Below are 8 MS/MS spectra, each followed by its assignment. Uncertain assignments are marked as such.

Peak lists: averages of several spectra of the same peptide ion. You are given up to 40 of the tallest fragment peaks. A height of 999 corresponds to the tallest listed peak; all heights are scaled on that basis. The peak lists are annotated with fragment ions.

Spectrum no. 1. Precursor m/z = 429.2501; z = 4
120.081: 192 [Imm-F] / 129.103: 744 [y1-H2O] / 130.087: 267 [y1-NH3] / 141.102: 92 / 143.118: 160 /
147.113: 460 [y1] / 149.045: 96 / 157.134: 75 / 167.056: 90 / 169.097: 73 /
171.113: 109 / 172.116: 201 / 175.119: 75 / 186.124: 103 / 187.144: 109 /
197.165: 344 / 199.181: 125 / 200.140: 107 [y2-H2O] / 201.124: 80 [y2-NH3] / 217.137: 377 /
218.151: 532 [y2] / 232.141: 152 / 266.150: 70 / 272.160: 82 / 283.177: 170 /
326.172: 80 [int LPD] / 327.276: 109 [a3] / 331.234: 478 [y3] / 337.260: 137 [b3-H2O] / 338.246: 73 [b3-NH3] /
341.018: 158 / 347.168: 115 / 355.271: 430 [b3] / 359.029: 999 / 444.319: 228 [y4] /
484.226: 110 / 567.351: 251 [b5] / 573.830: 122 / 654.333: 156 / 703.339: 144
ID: KILPDPK[Carboxymethyl]FGSELLAK 90%
Calculated mass: 1712.9713 Da | Protein match: Small ribosomal subunit protein uS7 (rpsG, P02359)

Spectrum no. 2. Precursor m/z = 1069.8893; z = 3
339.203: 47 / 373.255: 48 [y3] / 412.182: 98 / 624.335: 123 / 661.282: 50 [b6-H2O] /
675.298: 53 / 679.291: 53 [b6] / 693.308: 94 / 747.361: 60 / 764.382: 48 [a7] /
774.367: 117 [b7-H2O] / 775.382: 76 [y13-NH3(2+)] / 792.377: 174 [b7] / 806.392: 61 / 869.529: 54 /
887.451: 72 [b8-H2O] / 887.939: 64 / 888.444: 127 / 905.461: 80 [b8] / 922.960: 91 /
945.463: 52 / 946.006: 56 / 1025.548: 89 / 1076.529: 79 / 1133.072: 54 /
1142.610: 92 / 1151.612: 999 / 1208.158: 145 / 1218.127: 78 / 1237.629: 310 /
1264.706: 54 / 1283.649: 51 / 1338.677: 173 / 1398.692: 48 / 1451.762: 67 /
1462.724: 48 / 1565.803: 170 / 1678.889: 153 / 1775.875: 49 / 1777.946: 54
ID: VGTYEELIPQADLVINLTPDK[Carboxymethyl]QHSDVVR 60%

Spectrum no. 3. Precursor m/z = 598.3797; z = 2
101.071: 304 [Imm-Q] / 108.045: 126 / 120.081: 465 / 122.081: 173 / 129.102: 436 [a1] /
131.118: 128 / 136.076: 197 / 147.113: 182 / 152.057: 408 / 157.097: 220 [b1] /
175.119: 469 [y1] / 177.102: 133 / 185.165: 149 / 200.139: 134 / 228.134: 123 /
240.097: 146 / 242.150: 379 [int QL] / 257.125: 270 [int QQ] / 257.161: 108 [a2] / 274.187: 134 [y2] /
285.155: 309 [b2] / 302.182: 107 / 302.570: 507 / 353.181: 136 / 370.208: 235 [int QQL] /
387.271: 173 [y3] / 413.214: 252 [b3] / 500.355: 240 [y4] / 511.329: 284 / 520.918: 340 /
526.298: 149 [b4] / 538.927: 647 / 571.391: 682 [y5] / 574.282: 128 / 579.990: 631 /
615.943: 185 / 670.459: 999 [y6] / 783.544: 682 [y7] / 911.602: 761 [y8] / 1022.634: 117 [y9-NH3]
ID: [Carbamyl]-LQQLVALLVR 99%
Calculated mass: 1194.7448 Da | Protein match: Inducible ornithine decarboxylase (speF, P24169)

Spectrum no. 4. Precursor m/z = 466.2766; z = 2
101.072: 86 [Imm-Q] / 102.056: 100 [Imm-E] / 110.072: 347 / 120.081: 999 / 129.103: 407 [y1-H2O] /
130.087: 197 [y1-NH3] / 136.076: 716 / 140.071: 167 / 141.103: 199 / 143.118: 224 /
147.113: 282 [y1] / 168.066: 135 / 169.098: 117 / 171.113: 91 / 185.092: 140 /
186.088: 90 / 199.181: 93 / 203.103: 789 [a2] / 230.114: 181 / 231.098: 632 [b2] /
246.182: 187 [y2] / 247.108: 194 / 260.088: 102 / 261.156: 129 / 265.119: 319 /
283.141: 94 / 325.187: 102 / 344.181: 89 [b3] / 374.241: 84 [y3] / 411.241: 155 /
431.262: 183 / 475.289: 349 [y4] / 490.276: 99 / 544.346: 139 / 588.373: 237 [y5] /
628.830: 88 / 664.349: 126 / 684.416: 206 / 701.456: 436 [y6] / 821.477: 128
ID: TELITQVK 99%
Calculated mass: 930.5386 Da

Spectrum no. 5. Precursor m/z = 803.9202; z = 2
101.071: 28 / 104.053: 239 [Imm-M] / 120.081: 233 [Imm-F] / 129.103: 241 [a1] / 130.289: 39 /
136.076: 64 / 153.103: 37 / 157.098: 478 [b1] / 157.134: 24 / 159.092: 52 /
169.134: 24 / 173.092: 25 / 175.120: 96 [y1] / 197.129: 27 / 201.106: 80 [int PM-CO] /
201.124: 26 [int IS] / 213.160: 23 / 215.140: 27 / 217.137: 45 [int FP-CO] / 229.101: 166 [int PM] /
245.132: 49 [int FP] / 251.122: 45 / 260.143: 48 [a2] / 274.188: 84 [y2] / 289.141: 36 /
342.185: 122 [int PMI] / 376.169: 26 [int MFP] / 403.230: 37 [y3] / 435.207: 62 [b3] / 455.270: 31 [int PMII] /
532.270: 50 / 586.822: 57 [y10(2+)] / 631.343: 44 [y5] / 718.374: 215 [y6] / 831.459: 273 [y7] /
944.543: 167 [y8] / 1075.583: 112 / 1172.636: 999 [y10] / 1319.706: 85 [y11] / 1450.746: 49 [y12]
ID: [Carbamyl]-IMFPMIISVEEVR 99%
Calculated mass: 1605.8259 Da | Protein match: Phosphoenolpyruvate-protein phosphotransferase (ptsI, P08839)

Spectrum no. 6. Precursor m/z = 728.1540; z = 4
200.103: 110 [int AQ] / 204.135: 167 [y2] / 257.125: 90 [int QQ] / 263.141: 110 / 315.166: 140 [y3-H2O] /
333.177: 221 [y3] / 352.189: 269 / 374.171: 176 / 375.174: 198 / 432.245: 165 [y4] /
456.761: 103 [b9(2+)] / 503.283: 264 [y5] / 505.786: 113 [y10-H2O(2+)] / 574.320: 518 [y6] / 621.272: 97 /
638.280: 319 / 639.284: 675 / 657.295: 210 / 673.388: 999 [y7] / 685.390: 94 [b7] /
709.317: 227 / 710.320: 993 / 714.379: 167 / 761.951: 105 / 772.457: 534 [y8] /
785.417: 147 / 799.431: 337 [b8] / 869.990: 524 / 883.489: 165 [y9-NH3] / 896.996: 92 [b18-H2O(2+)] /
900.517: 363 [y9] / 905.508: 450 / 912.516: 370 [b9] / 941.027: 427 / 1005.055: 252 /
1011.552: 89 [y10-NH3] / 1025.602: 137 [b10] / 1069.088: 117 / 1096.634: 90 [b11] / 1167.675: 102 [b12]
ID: KLADSGLNIIAAK[Carboxymethyl]GLTDAAQQVVAAVEGK 99%
Calculated mass: 2908.5870 Da | Protein match: Succinate--CoA ligase [ADP-forming] subunit beta (sucC, P0A836)

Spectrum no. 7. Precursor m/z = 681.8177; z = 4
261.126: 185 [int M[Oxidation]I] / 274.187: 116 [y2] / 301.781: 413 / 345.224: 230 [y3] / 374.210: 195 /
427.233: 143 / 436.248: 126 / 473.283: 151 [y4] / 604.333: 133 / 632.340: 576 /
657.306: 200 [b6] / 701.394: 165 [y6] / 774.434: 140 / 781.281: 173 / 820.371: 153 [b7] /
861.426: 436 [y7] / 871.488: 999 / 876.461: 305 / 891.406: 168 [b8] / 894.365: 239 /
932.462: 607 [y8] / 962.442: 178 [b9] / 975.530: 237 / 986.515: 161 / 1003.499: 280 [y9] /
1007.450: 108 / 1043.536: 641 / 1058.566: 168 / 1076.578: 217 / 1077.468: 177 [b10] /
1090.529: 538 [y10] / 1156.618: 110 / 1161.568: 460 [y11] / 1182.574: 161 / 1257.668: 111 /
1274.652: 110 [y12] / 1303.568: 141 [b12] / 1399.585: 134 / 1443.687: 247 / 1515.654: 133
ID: EVVEEAYAADPEM[Oxidation]IASAAC[Carbamidomethyl]DIQAVR 98%
Calculated mass: 2723.2418 Da | Protein match: Serine acetyltransferase (cysE, P0A9D4)

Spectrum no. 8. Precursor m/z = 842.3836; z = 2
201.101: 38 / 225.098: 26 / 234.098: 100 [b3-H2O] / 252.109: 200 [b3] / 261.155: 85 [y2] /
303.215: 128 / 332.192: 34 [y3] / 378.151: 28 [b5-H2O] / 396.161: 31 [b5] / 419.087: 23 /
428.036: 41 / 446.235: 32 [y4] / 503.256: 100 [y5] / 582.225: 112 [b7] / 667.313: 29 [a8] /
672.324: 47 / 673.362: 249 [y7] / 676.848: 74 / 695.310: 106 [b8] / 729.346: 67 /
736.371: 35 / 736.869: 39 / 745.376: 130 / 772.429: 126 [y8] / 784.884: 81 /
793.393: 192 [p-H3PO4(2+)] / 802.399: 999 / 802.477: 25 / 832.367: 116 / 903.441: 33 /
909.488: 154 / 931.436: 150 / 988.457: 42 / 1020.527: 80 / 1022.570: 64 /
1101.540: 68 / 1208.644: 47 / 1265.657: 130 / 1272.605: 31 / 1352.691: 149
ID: GGHSGGEIH[Phospho]VGLGNANK 99%
Calculated mass: 1682.7526 Da | Protein match: Cytosol non-specific dipeptidase (pepD, P15288)

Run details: Derived from Escherichia coli. Note that fragmentation was by HCD.